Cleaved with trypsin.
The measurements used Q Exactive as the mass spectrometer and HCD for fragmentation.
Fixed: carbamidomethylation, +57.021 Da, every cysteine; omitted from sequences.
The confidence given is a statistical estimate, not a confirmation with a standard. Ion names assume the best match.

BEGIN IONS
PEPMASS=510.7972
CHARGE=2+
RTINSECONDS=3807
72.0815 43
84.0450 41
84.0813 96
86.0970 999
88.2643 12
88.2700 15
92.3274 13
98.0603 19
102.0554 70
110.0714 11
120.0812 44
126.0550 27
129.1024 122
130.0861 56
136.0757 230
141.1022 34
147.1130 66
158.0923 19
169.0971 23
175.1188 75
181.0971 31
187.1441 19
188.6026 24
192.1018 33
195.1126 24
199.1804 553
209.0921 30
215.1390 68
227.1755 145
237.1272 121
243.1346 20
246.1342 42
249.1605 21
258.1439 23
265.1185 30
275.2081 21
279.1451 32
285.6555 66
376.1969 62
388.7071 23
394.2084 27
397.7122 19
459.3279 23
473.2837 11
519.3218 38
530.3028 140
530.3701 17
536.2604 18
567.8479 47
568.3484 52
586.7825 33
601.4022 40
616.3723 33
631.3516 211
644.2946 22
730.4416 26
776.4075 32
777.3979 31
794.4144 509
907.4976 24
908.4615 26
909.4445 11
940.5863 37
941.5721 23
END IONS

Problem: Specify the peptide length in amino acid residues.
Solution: 9 amino acid residues.

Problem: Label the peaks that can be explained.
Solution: 86.10: imm. L/I, 199.18: a2, 794.41: y7, 136.08: imm. Y, 631.35: y6, 227.18: b2, 530.30: y5, 175.12: y1, 776.41: y7-H2O, 265.12: int. YT, 907.50: y8, 388.71: y7-H2O²⁺, 397.71: y7²⁺, 158.09: y1-NH3, 473.28: y4

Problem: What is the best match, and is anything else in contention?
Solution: LIYTGNLAR (confidence 0.99)

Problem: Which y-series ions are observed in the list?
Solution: y1, y4, y5, y6, y7 and y8.

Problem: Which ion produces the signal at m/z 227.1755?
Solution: m/z 227.1755 is due to b2, that is, the first 2 residues (LI), charge 1+.

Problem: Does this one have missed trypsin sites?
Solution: None were missed.